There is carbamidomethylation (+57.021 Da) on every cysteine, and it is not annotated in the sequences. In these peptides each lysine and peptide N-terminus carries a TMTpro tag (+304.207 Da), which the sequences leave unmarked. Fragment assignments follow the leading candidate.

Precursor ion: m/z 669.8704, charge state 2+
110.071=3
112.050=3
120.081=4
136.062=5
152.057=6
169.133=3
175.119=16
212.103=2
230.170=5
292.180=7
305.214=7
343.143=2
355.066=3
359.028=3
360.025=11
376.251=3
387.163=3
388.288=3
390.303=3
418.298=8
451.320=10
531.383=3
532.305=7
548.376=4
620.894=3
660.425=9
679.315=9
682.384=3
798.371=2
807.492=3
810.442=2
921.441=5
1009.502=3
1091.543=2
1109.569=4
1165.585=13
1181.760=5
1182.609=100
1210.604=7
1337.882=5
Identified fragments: y1 = 175.119, y5 = 679.315, y7 = 921.441, b1 = 418.298, b2 = 531.383, b3 = 660.425, b4 = 807.492, y3-NH3 = 387.163, a1 = 390.303, immonium F = 120.081, intact tag = 305.214
Rank 1: LLEFQNDR
Estimated confidence: 99%
PTMs: only the fixed ones | Backbone bonds with an ion: 5 of 7 | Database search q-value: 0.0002

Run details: Taxonomy: Mus musculus. Experimental condition: material: chondrocytes; extract: phosphopeptide enriched (Fe-NTA); fraction: 06. The peptides result from digestion with trypsin. Measurements were performed with Orbitrap Fusion Lumos as the instrument.